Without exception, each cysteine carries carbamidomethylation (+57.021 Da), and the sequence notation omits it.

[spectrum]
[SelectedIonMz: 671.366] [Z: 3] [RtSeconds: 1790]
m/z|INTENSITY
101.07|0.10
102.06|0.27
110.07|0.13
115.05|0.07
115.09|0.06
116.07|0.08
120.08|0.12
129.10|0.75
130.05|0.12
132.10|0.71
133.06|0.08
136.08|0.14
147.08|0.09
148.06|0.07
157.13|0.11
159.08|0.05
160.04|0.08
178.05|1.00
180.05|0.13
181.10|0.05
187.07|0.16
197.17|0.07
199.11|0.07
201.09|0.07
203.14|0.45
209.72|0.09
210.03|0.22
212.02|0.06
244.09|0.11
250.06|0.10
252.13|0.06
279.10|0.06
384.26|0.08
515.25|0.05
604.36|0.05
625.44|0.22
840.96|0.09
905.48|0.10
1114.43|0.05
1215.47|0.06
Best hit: KIKAALPTAGGQAASGGSGGEAL, 0.60
Ion assignments:
- Imm-Q, 101.07
- Imm-E, 102.06
- y1, 132.10
- y2, 203.14
- GGE internal, 244.09
- IKAA internal, 384.26
- y6-H2O, 515.25
- b13++, 604.36
- b6, 625.44
- b20++, 840.96
- b21++, 905.48

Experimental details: Sampled organism(s): Macrostomum lignano. The sample: strain: DV1; material: tail tissue; extract: deglycosylated. Digestion enzyme: Lys-N. Spectra were recorded on Q Exactive using HCD fragmentation.